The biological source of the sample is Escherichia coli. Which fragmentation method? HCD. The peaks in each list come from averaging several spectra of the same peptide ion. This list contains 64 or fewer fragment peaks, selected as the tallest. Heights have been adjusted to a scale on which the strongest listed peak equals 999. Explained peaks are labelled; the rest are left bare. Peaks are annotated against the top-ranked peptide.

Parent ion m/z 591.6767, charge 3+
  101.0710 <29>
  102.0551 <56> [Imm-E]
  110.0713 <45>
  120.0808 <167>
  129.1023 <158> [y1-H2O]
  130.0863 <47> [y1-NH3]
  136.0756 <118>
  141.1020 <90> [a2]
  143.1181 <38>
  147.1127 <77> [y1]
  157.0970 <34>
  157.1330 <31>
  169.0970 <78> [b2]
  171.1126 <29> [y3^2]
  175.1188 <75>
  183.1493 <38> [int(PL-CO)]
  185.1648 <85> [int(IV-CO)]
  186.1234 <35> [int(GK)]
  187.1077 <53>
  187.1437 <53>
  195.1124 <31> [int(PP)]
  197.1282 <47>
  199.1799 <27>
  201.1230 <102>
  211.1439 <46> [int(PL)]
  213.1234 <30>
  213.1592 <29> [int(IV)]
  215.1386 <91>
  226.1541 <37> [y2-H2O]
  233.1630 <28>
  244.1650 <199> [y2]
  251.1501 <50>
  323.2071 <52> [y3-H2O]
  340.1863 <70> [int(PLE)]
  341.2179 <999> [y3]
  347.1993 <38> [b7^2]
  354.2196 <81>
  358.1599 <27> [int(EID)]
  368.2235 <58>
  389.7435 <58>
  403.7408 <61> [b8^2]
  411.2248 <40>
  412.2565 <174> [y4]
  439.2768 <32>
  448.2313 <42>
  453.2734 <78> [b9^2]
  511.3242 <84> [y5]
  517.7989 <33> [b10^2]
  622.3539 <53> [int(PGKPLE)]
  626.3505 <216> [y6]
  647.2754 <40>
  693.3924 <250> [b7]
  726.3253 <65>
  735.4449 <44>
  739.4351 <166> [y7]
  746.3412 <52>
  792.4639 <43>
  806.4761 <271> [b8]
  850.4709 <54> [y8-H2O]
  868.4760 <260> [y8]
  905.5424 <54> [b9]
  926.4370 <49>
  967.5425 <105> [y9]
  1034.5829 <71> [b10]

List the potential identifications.
- APGKPLEIVEIDVAPPK (0.99)